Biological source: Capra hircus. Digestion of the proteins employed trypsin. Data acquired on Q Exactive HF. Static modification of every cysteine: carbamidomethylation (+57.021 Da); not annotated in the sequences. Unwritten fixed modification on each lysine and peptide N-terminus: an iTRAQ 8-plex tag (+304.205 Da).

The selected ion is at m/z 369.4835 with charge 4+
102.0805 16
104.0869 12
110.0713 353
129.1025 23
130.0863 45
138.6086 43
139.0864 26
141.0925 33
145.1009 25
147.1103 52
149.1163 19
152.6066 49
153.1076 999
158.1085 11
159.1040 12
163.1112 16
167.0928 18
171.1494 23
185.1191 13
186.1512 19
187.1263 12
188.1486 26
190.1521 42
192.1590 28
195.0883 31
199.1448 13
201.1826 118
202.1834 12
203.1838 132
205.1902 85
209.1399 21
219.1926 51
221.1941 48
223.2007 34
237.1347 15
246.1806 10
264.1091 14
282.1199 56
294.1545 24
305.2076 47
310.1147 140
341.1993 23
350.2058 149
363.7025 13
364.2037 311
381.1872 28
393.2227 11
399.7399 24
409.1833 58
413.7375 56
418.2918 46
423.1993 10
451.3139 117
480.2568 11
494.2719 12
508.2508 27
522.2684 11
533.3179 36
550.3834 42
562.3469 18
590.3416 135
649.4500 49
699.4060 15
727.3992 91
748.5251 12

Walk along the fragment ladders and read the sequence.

For the precursor at m/z 369.4835 in charge state 4+, the neutral mass is 1473.905 Da.

y ions, from the C-terminus, starting at water plus a proton (19.018):
y1 451.3139: +432.2961 = K(+304.21)
y2 550.3834: +99.0695 = V
y3 649.4500: +99.0666 = V
y4 748.5251: +99.0751 = V
Mass difference, last y ion to MH+: 726.39 = an unresolved gap

Start at 1.007 (a proton) and follow the b series from the N-terminus:
b1 418.2918: +417.2845 = L/I with the terminal +304.21
b2 533.3179: +115.0261 = possibly D
b3 590.3416: +57.0237 = G
b4 727.3992: +137.0576 = H

These steps get as far as L[gap 115.0261]GHVVVK, leaving the gaps open. I and L are not distinguished.

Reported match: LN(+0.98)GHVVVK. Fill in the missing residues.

The gap of 115.0261 is N(+0.98), calculated 115.027.
Calculated mass 1473.913 Da; observed 1473.905 Da.

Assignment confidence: secure
Annotated peaks:
imm. H	110.07
int. GHV	294.15
int. N(+0.98)GH	310.11
b4++	364.20
int. GHVV	393.22
int. N(+0.98)GHV	409.18
b5++	413.74
b1	418.29
y1	451.31
b2	533.32
y2	550.38
a3	562.35
b3	590.34
y3	649.45
a4	699.41
b4	727.40
y4	748.53